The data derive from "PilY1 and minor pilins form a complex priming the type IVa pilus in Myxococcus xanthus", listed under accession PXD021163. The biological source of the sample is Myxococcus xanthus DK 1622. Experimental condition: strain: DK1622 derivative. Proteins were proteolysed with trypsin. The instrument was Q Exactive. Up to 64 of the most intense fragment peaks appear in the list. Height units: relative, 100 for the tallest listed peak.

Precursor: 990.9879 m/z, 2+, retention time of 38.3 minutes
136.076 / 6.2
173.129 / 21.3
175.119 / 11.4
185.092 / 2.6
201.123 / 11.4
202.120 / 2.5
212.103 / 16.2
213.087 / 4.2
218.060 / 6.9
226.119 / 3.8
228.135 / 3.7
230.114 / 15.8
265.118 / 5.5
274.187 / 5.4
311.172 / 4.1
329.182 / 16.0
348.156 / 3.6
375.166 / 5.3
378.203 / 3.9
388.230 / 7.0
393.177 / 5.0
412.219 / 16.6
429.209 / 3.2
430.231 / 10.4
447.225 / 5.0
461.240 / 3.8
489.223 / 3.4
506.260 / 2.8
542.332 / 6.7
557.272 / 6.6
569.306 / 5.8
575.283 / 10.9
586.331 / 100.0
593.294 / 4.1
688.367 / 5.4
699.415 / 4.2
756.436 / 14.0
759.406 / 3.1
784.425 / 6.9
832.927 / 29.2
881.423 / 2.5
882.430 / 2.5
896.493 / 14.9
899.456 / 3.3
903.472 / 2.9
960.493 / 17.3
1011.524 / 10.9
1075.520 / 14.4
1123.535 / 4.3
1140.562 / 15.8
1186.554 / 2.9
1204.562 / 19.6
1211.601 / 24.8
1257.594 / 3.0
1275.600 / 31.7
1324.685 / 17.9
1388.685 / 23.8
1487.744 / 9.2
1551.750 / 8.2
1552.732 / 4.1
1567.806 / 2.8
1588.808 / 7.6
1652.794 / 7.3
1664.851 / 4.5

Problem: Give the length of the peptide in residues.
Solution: 18 amino acid residues.

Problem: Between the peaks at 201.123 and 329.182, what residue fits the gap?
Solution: The separation is 128.059, consistent with glutamine (Q) at residue mass 128.059.

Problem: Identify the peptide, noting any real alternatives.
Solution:
#1 TVQTYLAEDGM[Oxidation]GLPTNVR, probability 0.99

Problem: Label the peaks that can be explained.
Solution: Y immonium 136.076; a2+ 173.129; y1+ 175.119; b2+ 201.123; internal QT-CO 202.120; internal QT-H2O 212.103; internal VQ 228.135; internal QT 230.114; internal TY 265.118; y2+ 274.187; b3-H2O+ 311.172; b3+ 329.182; internal QTY-H2O 375.166; internal TYL 378.203; y3+ 388.230; internal QTY 393.177; b4-H2O+ 412.219; b4+ 430.231; internal QTYL 506.260; y5-NH3+ 569.306; b5-H2O+ 575.283; y5+ 586.331; b5+ 593.294; b6-H2O+ 688.367; y6+ 699.415; y7+ 756.436; b7-H2O+ 759.406; y9-CH4SO+ 896.493; y8+ 903.472; y9+ 960.493; y10-CH4SO+ 1011.524; y10+ 1075.520; y11-CH4SO+ 1140.562; y11-H2O+ 1186.554; y11+ 1204.562; y12-CH4SO+ 1211.601; y12-H2O+ 1257.594; y12+ 1275.600; y13-CH4SO+ 1324.685; y13+ 1388.685; y14-CH4SO+ 1487.744; y14+ 1551.750; y15+ 1652.794
Further peaks fit a co-eluting peptide: GC[Carbamidomethyl]VPPTLDELDGNAPGQIK (2+, m/z 990.99): b2+ 218.060; y5+ 542.332; y9+ 899.456; y15+ 1567.806; y16+ 1664.851